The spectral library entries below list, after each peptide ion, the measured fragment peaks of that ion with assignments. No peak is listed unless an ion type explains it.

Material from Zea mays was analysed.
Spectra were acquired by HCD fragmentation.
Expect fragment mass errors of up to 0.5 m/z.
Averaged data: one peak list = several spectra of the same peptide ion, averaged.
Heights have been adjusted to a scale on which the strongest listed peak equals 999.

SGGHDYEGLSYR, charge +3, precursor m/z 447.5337
pk 136.1 427 "immonium Y",
pk 158.2 119 "y1-NH3",
pk 175.2 407 "y1",
pk 202.2 124 "b3",
pk 311.3 102 "a4",
pk 321.2 158 "b4-H2O or y2-NH3",
pk 338.3 207 "y2",
pk 408.3 151 "y3-NH3",
pk 425.3 999 "y3",
pk 436.2 138 "b5-H2O",
pk 454.3 286 "b5",
pk 538.4 218 "y4",
pk 595.5 577 "y5",
pk 596.4 131 "y5 isotope",
pk 617.3 167 "b6",
pk 707.4 363 "y6-NH3",
pk 708.4 115 "y6-NH3 isotope",
pk 724.5 81 "y6",
pk 785.4 95 "b8-H2O",
pk 803.4 214 "b8"
P(correct): 99%

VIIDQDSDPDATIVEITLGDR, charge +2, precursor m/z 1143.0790
pk 213.2 373 "b2",
pk 347.2 162 "y3",
pk 460.3 123 "y4",
pk 543.3 86 "y5-H2O",
pk 561.3 427 "y5",
pk 569.4 55 "b5",
pk 674.4 253 "y6",
pk 684.5 80 "b6",
pk 700.5 44 "y13^2",
pk 803.5 276 "y7",
pk 868.5 64 "b8-H2O",
pk 886.5 82 "b8",
pk 1015.7 156 "y9",
pk 1016.7 83 "y9 isotope",
pk 1116.7 184 "y10",
pk 1117.7 109 "y10 isotope",
pk 1187.8 197 "y11",
pk 1188.8 106 "y11 isotope",
pk 1252.7 42 "b12-H2O",
pk 1302.8 48 "y12",
pk 1381.9 60 "y13-H2O",
pk 1399.9 999 "y13",
pk 1400.8 756 "y13 isotope",
pk 1514.9 118 "y14",
pk 1515.9 85 "y14 isotope",
pk 1601.9 132 "y15",
pk 1602.9 108 "y15 isotope",
pk 1717.0 101 "y16",
pk 1718.0 99 "y16 isotope"
P(correct): 99%